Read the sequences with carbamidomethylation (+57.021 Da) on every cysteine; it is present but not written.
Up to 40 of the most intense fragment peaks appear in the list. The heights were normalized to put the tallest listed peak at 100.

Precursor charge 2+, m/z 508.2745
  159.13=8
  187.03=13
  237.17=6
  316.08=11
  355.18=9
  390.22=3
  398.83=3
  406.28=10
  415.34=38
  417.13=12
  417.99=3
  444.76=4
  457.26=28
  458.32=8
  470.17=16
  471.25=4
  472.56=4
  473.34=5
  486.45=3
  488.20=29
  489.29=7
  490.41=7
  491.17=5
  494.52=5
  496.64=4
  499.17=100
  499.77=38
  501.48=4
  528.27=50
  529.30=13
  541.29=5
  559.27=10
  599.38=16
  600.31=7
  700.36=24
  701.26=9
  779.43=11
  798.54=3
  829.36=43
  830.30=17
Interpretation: SVETAAPAAAK
Posterior probability: 0.99
Other contenders: n/a
Modified residues: none
Calculated monoisotopic mass: 1014.5346 Da
Share of listed intensity explained: 81%
Bond coverage: 5 of 10
Protein's organism: Ceratopteris richardii
Observed mass: 1014.534 Da
Cleavage: one end was not made by the enzyme
Annotated peaks:
  159.13=8 = a2
  187.03=13 = b2
  237.17=6 = ?
  316.08=11 = b3
  355.18=9 = ?
  390.22=3 = ?
  398.83=3 = ?
  406.28=10 = y9-H2O^2
  415.34=38 = y9^2
  417.13=12 = b4
  417.99=3 = b4+i
  444.76=4 = ?
  457.26=28 = y5
  458.32=8 = y5+i
  470.17=16 = b5-H2O
  471.25=4 = b5-H2O+i
  472.56=4 = ?
  473.34=5 = ?
  486.45=3 = ?
  488.20=29 = b5
  489.29=7 = b5+i
  490.41=7 = ?
  491.17=5 = ?
  494.52=5 = ?
  496.64=4 = ?
  499.17=100 = precursor-H2O^2
  499.77=38 = ?
  501.48=4 = ?
  528.27=50 = y6
  529.30=13 = y6+i
  541.29=5 = b6-H2O
  559.27=10 = b6
  599.38=16 = y7
  600.31=7 = y7+i
  700.36=24 = y8
  701.26=9 = y8+i
  779.43=11 = ?
  798.54=3 = ?
  829.36=43 = y9
  830.30=17 = y9+i

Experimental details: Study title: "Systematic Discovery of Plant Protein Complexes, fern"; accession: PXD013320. Source organism: Ceratopteris richardii. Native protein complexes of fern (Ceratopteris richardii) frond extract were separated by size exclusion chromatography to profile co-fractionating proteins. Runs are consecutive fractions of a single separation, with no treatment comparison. Conditions of this sample: run type: fraction series; material: frond extract; extract: native extract, size exclusion chromatography. The digest was prepared with trypsin. The experiment used Orbitrap Fusion as its mass spectrometer. The fragment scans are low resolution (about ±0.5 m/z).